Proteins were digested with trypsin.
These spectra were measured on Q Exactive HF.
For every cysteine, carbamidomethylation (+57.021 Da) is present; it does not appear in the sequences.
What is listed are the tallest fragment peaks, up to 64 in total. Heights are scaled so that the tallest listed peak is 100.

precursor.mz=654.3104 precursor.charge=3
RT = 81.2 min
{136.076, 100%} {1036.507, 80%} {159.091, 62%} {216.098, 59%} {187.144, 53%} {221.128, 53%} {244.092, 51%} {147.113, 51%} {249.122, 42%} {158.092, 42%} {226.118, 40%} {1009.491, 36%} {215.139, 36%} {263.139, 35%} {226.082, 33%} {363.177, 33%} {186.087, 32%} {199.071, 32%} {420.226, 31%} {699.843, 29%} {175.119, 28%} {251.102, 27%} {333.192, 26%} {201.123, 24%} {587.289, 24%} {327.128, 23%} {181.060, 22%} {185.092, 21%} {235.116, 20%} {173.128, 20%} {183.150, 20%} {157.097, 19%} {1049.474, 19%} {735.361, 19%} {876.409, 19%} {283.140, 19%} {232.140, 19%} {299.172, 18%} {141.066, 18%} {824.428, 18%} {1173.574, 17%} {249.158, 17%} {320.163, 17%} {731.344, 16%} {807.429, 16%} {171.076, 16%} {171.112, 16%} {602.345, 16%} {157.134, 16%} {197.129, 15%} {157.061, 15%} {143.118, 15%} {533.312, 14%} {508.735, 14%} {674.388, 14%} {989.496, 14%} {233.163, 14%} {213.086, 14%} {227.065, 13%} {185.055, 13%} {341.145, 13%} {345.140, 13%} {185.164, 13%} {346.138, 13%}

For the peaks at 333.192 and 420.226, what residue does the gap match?
Subtraction gives 87.034, which matches the residue mass of serine (S) (87.032).

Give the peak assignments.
{"imm. Y": 136.08, "y1": 147.11, "imm. W": 159.09, "a2": 216.10, "b2-H2O": 226.08, "b2-NH3": 227.07, "b2": 244.09, "b3-H2O": 327.13, "y2": 333.19, "internal PDQ": 341.15, "b3": 345.14, "internal PQH": 363.18, "y3": 420.23, "y4": 533.31, "y9(2+)": 587.29, "y11(2+)": 699.84, "y12(2+)": 735.36, "y6": 824.43, "y8": 1036.51, "y9": 1173.57}

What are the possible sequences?
1. NETFAPQHPDQYLSWK (confidence 99%)

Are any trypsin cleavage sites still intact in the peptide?
None present.

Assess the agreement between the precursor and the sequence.
The m/z should be 654.3111 in theory, so the error is -1.1 ppm.